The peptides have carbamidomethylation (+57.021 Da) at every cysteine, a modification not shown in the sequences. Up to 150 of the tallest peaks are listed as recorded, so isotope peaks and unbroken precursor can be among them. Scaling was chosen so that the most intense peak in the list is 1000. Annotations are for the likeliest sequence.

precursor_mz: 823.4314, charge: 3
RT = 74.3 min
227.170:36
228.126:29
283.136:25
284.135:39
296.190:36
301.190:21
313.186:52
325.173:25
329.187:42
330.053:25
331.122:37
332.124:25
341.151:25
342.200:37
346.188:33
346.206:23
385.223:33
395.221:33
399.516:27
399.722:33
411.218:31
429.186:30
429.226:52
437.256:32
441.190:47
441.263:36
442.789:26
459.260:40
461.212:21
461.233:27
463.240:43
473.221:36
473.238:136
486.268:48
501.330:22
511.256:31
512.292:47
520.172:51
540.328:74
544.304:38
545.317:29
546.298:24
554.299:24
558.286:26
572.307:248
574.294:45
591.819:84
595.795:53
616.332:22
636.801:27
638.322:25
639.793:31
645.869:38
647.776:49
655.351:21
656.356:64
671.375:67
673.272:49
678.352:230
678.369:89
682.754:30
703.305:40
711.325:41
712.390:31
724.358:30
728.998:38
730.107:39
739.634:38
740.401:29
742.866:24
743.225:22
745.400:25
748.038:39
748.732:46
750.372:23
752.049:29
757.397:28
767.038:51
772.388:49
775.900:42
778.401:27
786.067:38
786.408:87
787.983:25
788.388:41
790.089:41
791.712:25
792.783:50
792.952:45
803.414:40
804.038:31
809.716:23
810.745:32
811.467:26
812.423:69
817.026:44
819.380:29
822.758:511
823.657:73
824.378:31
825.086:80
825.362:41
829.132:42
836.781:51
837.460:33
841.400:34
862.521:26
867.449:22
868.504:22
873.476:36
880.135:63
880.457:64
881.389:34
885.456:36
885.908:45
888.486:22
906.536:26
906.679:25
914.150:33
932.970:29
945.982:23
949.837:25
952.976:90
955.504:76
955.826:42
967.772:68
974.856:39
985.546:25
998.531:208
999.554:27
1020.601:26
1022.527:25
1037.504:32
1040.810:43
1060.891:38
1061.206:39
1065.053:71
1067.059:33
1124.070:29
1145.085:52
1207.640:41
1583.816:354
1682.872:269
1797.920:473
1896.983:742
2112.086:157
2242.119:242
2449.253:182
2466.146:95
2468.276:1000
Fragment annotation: 616.332 [y5]; 873.476 [y7 +KE]; 678.352 [y12²⁺]; 742.866 [y13²⁺ +E]; 1583.816 [y14 +V]; 1682.872 [y15 +V]; 1797.920 [y16 +D]; 1896.983 [y17 +V]; 998.531 [y18²⁺ +V]; 2242.119 [y20 +MD]; 473.238 [b4]; 572.307 [b5 +V]; 671.375 [b6 +V]; 786.408 [b7 +D]; 885.456 [b8 +V]; 554.299 [b5-H2O]; 867.449 [b8-H2O]; 2468.276 [parent]
Plausible peptides:
  LLMDVVDVVEPQGSLKELPCAR: highly likely
Molecular formula: C107H182N28O34S2; Calculated monoisotopic mass: 2467.2815 Da; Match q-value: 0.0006

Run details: enzyme=trypsin.